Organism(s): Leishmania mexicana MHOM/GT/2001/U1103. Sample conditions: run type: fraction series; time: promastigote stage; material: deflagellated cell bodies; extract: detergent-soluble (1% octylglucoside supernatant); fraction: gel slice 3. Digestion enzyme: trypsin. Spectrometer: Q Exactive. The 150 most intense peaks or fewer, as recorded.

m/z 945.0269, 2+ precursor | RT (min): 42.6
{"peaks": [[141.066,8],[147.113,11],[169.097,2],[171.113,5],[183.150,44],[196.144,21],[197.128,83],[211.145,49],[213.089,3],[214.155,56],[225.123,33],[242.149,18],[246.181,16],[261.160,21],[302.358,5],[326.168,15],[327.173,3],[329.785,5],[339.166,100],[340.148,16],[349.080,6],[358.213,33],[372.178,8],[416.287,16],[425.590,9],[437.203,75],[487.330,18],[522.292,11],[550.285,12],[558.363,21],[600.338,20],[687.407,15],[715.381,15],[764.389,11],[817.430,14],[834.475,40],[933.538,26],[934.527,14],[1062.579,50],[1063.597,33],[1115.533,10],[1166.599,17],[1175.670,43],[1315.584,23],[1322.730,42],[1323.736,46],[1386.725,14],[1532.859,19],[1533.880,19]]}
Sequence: QLDPLFLEVFEAAGIVK
Confidence: very strong
Chemical formula: C90H141N19O25 | Theoretical neutral mass: 1888.0346 Da | Error: +2.5 ppm | Matched intensity: 72% | Bond coverage: 13 of 16 | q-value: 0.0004 | Taxon: Leishmania mexicana | Measured neutral mass: 1888.039 Da
Fragment ions: 339.166 is b3-H2O; 437.203 is b4-NH3; 214.155 is a2; 1062.579 is y10; 211.145 is internal-PL; 1323.736 is y12 iso1; 183.150 is internal-PL-CO; 1175.670 is y11; 1322.730 is y12; 834.475 is y8; 358.213 is internal-PLF; 225.123 is b2-NH3; 933.538 is y9; 261.160 is internal-LF; 558.363 is y6; 600.338 is internal-PLFLE; 1532.859 is y14; 242.149 is b2; 487.330 is y5; 416.287 is y4; 246.181 is y2; 340.148 is b3-NH3; 687.407 is y7; 817.430 is y8-NH3; 550.285 is b5-NH3; 147.113 is y1; 171.113 is internal-GI; 213.089 is internal-DP